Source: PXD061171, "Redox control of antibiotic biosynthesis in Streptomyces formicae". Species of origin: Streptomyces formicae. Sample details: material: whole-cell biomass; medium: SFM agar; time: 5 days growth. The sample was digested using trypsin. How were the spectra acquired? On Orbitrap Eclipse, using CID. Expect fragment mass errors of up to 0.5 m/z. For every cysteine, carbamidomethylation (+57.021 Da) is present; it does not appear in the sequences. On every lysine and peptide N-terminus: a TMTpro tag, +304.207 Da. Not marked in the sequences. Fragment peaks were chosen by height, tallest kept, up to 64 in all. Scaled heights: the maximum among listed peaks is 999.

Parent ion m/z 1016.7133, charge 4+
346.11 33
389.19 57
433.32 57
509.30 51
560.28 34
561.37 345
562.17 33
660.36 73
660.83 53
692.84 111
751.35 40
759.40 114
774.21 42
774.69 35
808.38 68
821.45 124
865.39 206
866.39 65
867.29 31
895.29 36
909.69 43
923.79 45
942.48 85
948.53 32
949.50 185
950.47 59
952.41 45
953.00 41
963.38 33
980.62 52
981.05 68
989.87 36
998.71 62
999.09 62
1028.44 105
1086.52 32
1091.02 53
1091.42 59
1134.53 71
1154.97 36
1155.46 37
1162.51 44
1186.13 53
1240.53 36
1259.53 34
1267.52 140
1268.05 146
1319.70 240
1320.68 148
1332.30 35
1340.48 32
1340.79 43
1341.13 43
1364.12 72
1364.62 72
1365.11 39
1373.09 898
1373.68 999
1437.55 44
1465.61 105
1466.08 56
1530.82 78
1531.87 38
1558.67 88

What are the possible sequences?
QGAPYQGQGQPNPQQYGGGGGGQYGGGGQYGGGGQYGGGR (confidence 99%)

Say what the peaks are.
- y4, 346.11
- b1, 433.32
- y5, 509.30
- b3, 561.37
- b3 isotope, 562.17
- y16(2+), 692.84
- y8, 751.35
- y9, 808.38
- b5, 821.45
- y10, 865.39
- y10 isotope, 866.39
- b15(2+), 942.48
- b6, 949.50
- b6 isotope, 950.47
- y22(2+), 952.41
- y23(2+), 981.05
- y11, 1028.44
- y25(2+), 1091.02
- b8, 1134.53
- y26(2+), 1154.97
- b22-H2O(2+), 1186.13
- y28(2+), 1267.52
- b10, 1319.70
- b10 isotope, 1320.68
- b24(2+), 1340.79
- y30(2+), 1373.09
- y32(2+), 1465.61
- b12, 1530.82
- b12 isotope, 1531.87
- y34(2+), 1558.67